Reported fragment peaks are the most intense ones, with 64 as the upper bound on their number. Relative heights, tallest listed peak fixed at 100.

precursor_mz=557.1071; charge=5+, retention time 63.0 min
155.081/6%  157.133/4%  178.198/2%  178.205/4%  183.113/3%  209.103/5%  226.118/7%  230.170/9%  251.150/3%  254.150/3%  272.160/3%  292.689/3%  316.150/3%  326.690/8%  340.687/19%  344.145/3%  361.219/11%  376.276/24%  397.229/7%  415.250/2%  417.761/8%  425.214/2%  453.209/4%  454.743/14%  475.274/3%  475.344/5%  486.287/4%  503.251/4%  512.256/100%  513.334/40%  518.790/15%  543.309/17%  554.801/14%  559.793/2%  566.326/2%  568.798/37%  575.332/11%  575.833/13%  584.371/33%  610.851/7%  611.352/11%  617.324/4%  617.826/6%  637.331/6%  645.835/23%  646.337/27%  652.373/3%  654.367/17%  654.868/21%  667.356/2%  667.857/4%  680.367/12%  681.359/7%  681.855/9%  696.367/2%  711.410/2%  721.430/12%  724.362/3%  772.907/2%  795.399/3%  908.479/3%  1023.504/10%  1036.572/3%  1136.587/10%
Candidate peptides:
1) (tmt)-NAAGHLDDLPGALSALSDLHAHK(tmt) (99%)
Theoretical neutral mass: 2780.4975 Da
Error: +0.6 ppm
Cleavages seen: 21 of 22
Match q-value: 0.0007
Observed mass: 2780.499 Da
Interpreted peaks:
155.081 → int. PG
209.103 → int. HA
226.118 → int. PGA
230.170 → cleaved tag
251.150 → int. HL
254.150 → int. ALS-H2O
272.160 → int. ALS
292.689 → y3(2+)
316.150 → int. LSD
340.687 → b5(2+)
344.145 → int. LDD
361.219 → y4(2+)
376.276 → y1
397.229 → b6(2+)
415.250 → b2
417.761 → y5(2+)
453.209 → int. SDLH
454.743 → b7(2+)
475.274 → y6(2+)
486.287 → b3
503.251 → b8-H2O(2+)
512.256 → b8(2+)
513.334 → y2
518.790 → y7(2+)
543.309 → b4
559.793 → b9-H2O(2+)
566.326 → y8-H2O(2+)
568.798 → b9(2+)
575.332 → y8(2+)
575.833 → y8(2+) isotope
584.371 → y3
610.851 → y9(2+)
611.352 → y9(2+) isotope
617.324 → b10(2+)
617.826 → b10(2+) isotope
645.835 → b11(2+)
646.337 → b11(2+) isotope
652.373 → a5
654.367 → y10(2+)
654.868 → y10(2+) isotope
680.367 → b5
681.359 → b12(2+)
681.855 → b12(2+) isotope
721.430 → y4
908.479 → b7
1023.504 → b8
1036.572 → y7
1136.587 → b9

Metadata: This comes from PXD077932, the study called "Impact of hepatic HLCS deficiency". The sample was taken from Mus musculus. Conditions of this sample: run type: fraction series; material: liver; genotype: Hlcs floxed; time: 24 h fasted; tmt mix: eGFP-injected control and iCre-injected Hlcs liver knockout; fraction: 7. The enzyme used for digestion was trypsin. Recorded with HCD fragmentation (instrument: Orbitrap Fusion Lumos).